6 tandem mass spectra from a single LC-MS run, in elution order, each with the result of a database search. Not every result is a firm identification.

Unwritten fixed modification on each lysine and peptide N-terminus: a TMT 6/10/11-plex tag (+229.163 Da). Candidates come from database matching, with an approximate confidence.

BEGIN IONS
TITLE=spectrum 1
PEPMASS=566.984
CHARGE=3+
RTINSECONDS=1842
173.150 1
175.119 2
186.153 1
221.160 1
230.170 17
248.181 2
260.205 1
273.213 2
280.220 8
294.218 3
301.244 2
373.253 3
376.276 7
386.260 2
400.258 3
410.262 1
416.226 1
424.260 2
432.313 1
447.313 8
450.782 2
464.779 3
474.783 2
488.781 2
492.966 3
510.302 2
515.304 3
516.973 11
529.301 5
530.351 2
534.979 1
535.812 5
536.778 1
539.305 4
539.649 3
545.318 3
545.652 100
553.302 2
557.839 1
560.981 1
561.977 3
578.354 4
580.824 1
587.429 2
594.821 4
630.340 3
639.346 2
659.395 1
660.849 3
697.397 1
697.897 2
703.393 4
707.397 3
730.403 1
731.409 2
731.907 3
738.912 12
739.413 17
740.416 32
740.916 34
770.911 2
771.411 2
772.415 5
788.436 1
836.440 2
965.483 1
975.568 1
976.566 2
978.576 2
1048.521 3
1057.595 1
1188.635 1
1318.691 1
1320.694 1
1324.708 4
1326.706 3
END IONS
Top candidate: KM(+15.99)EEEMAK
Match confidence: good
Other possibilities: -
Peaks accounted for: 230.170 [whole tag] | 294.218 [b1++] | 376.276 [y1] | 447.313 [y2] | 545.652 [precursor-CH4SO+++] | 560.981 [precursor-H2O+++] | 578.354 [y3] | 587.429 [b1] | 707.397 [y4] | 836.440 [y5] | 965.483 [y6] | 1048.521 [y7-CH4SO] | 1057.595 [b5-CH4SO] | 1188.635 [b6-CH4SO]

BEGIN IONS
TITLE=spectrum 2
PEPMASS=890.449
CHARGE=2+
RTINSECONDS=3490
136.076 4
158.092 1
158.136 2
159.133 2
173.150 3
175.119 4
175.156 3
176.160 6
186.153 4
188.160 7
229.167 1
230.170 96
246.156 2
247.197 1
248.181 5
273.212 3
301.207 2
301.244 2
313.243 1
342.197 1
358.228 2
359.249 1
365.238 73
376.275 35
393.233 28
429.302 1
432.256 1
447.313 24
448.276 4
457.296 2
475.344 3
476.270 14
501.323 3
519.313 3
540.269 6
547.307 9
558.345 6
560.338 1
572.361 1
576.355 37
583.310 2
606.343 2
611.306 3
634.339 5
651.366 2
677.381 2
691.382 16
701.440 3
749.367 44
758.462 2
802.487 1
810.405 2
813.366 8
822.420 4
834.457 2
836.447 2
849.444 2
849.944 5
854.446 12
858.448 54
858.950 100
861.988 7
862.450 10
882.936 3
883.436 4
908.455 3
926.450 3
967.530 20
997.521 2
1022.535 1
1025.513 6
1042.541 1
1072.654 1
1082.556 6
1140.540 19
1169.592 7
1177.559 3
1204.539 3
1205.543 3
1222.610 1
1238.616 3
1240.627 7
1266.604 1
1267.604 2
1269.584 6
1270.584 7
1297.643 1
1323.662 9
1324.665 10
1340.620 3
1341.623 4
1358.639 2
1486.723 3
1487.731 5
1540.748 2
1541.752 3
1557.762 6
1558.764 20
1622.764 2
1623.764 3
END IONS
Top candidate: YM(+15.99)ASDLYDEAK
Match confidence: firm
Other possibilities: -
Peaks accounted for: 136.076 [imm(Y)] | 230.170 [whole tag] | 359.249 [y1-NH3] | 365.238 [a1] | 376.275 [y1] | 393.233 [b1] | 429.302 [y2-H2O] | 447.313 [y2] | 476.270 [b2-CH4SO] | 540.269 [b2] | 547.307 [b3-CH4SO] | 558.345 [y3-H2O] | 576.355 [y3] | 583.310 [a3] | 611.306 [b3] | 634.339 [b4-CH4SO] | 691.382 [y4] | 749.367 [b5-CH4SO] | 813.366 [b5] | 854.446 [y5] | 858.448 [precursor-CH4SO++] | 858.950 [precursor-CH4SO++ 13C] | 862.450 [b6-CH4SO] | 926.450 [b6] | 967.530 [y6] | 1025.513 [b7-CH4SO] | 1082.556 [y7] | 1140.540 [b8-CH4SO] | 1169.592 [y8] | 1204.539 [b8] | 1205.543 [b8 13C] | 1222.610 [y9-H2O] | 1240.627 [y9] | 1269.584 [b9-CH4SO] | 1270.584 [b9-CH4SO 13C] | 1323.662 [y10-CH4SO] | 1324.665 [y10-CH4SO 13C] | 1340.620 [b10-CH4SO] | 1341.623 [b10-CH4SO 13C]

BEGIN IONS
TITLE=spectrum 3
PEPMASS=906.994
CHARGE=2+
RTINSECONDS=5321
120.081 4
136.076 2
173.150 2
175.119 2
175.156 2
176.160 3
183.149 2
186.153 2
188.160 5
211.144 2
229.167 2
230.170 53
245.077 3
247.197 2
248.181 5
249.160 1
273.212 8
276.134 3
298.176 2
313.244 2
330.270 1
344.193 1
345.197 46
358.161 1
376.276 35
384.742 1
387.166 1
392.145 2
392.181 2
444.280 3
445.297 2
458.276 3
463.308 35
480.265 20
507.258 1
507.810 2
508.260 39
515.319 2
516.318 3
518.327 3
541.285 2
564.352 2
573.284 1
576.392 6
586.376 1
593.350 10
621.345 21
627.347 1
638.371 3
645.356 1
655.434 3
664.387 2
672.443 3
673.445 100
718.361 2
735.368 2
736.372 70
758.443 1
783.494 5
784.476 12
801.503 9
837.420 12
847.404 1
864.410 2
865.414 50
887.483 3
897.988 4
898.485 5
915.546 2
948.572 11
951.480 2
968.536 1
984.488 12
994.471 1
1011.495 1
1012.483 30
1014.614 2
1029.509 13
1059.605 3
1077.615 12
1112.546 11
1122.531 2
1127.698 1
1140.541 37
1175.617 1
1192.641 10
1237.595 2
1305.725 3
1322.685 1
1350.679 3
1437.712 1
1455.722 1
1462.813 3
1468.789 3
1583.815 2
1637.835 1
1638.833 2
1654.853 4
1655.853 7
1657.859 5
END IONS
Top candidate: DYIDEFQPLSK
Match confidence: firm
Other possibilities: -
Peaks accounted for: 120.081 [imm(F)] | 136.076 [imm(Y)] | 183.149 [int PL-CO] | 211.144 [int PL] | 230.170 [whole tag] | 245.077 [int DE] | 276.134 [int FQ] | 298.176 [int PLS] | 345.197 [b1] | 358.161 [int IDE] | 376.276 [y1] | 392.145 [int DEF] | 392.181 [int YID] | 445.297 [y2-H2O] | 463.308 [y2] | 480.265 [a2] | 508.260 [b2] | 576.392 [y3] | 593.350 [a3] | 621.345 [b3] | 655.434 [y4-H2O] | 673.445 [y4] | 718.361 [b4-H2O] | 736.372 [b4] | 783.494 [y5-H2O] | 784.476 [y5-NH3] | 801.503 [y5] | 837.420 [a5] | 847.404 [b5-H2O] | 865.414 [b5] | 897.988 [precursor-H2O++] | 898.485 [precursor-NH3++] | 948.572 [y6] | 984.488 [a6] | 994.471 [b6-H2O] | 1012.483 [b6] | 1059.605 [y7-H2O] | 1077.615 [y7] | 1112.546 [a7] | 1122.531 [b7-H2O] | 1140.541 [b7] | 1175.617 [y8-NH3] | 1192.641 [y8] | 1237.595 [b8] | 1305.725 [y9] | 1322.685 [a9] | 1350.679 [b9] | 1437.712 [b10] | 1468.789 [y10]

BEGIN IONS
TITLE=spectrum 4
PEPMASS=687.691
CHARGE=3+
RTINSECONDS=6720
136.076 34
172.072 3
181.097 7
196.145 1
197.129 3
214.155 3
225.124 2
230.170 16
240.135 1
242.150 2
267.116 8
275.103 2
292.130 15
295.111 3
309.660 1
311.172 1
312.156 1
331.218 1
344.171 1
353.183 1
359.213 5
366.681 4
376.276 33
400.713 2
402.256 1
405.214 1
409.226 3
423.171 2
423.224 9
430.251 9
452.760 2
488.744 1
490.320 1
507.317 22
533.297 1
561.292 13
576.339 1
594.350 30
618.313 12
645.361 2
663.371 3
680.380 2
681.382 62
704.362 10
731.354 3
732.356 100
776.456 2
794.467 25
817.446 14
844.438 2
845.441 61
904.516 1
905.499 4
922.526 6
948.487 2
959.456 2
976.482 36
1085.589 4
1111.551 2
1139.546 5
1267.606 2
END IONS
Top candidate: EAMGNIMYQLSSMK
Match confidence: firm
Other possibilities: -
Peaks accounted for: 136.076 [imm(Y)] | 172.072 [int GN] | 214.155 [int QL-CO] | 230.170 [whole tag] | 242.150 [int QL] | 267.116 [int MY-CO] | 292.130 [int YQ] | 295.111 [int MY] | 331.218 [a1] | 359.213 [b1] | 376.276 [y1] | 402.256 [a2] | 405.214 [int YQL] | 423.171 [int MYQ] | 430.251 [b2] | 452.760 [y6-H2O++] | 507.317 [y2] | 533.297 [a3] | 561.292 [b3] | 576.339 [y3-H2O] | 594.350 [y3] | 618.313 [b4] | 663.371 [y4-H2O] | 681.382 [y4] | 704.362 [a5] | 732.356 [b5] | 776.456 [y5-H2O] | 794.467 [y5] | 817.446 [a6] | 845.441 [b6] | 904.516 [y6-H2O] | 905.499 [y6-NH3] | 922.526 [y6] | 948.487 [a7] | 959.456 [b7-NH3] | 976.482 [b7] | 1085.589 [y7] | 1111.551 [a8] | 1139.546 [b8] | 1267.606 [b9]

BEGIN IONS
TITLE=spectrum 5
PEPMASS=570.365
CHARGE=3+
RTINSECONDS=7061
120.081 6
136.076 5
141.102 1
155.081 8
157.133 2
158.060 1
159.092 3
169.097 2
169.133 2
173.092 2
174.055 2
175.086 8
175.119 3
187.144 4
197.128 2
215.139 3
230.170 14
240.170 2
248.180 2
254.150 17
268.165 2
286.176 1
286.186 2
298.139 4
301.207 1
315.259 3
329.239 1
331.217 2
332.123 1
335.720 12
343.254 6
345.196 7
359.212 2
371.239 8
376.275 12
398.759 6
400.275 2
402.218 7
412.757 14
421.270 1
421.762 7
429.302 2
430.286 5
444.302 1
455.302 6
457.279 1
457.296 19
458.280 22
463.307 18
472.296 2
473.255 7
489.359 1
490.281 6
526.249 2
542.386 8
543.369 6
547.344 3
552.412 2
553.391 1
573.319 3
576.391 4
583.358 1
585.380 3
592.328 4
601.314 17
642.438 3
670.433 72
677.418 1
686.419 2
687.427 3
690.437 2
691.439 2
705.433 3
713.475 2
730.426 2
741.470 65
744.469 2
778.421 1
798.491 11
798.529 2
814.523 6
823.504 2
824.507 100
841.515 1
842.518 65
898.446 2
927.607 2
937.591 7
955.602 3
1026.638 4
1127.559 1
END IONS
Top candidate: VELVAGVVSHLK
Match confidence: tentative
Other possibilities: -
Peaks accounted for: 230.170 [whole tag] | 268.165 [int VVS-H2O] | 286.176 [int VVS] | 329.239 [b1] | 376.275 [y1] | 430.286 [a2] | 458.280 [b2] | 489.359 [y2] | 543.369 [a3] | 642.438 [a4] | 670.433 [b4] | 713.475 [a5] | 741.470 [b5] | 798.491 [b6]

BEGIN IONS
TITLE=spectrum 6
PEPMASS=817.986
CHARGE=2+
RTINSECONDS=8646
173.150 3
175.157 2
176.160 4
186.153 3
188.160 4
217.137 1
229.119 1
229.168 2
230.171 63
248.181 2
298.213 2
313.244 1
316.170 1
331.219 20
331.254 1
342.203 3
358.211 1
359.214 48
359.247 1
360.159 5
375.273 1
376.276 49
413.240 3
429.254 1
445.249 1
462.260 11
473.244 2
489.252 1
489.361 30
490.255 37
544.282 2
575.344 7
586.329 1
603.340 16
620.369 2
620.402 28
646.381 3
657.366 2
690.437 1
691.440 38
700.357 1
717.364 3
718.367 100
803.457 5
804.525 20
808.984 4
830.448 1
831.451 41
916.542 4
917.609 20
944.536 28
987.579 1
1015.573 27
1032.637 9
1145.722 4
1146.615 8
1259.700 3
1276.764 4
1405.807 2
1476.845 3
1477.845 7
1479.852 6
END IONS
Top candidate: EMLDLLAMLK
Match confidence: firm
Other possibilities: -
Peaks accounted for: 229.119 [int LD] | 230.171 [whole tag] | 298.213 [int LLA] | 316.170 [int LAM] | 331.219 [a1] | 342.203 [int LDL] | 359.214 [b1] | 359.247 [y1-NH3] | 360.159 [int MLD] | 376.276 [y1] | 413.240 [int DLLA] | 429.254 [int LLAM] | 462.260 [a2] | 473.244 [int MLDL] | 489.361 [y2] | 490.255 [b2] | 575.344 [a3] | 603.340 [b3] | 620.402 [y3] | 691.440 [y4] | 700.357 [b4-H2O] | 718.367 [b4] | 803.457 [a5] | 804.525 [y5] | 808.984 [precursor-H2O++] | 831.451 [b5] | 916.542 [a6] | 917.609 [y6] | 944.536 [b6] | 987.579 [a7] | 1015.573 [b7] | 1032.637 [y7] | 1145.722 [y8] | 1146.615 [b8] | 1259.700 [b9] | 1276.764 [y9]

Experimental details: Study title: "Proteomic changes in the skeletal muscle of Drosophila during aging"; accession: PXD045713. The material is from Drosophila melanogaster. Recorded for this sample: run type: fraction series; strain: w1118; material: thorax (skeletal muscle), male; mixed conditions: age 1 week and 8 weeks; fraction: 13. Digest: trypsin. How were the spectra acquired? On Orbitrap Fusion, using HCD.